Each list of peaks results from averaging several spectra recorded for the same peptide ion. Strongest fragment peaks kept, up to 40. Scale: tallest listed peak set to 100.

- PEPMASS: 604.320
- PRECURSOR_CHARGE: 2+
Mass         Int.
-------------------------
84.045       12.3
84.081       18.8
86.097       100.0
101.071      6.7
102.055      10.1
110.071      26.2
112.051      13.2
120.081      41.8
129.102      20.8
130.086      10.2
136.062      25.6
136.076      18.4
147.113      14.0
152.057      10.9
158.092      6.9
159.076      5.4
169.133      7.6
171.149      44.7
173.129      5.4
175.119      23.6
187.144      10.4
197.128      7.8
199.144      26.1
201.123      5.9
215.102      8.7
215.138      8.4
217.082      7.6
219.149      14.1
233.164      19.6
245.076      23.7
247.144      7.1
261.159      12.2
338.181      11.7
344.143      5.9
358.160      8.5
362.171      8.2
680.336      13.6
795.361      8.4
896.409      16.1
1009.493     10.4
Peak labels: 175.12: y1 +R | 338.18: y2 +Y | 680.34: y5 +VNE | 795.36: y6 +D | 896.41: y7 +T | 1009.49: y8 +I | 199.14: b2 +VV | 158.09: y1-17 | 171.15: a2 | 187.14: internal-IT-28 | 197.13: internal-IT-18 | 215.10: internal-DV | 215.14: internal-IT | 217.08: internal-TD | 84.05: immonium E-18 | 86.10: immonium L/I | 102.06: immonium E | 136.08: immonium Y
Peptide matches:
1) VVITDVNEYR: high
Modified residues: none
Elemental formula: C53H86N14O18
Bond coverage: 6 of 9
Source protein: L-threonine 3-dehydrogenase (tdh, P07913)
Organism: Escherichia coli
Residues whose order the peaks leave open: V6-E8

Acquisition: The sample analysed here came from Escherichia coli. Note that fragmentation was by HCD.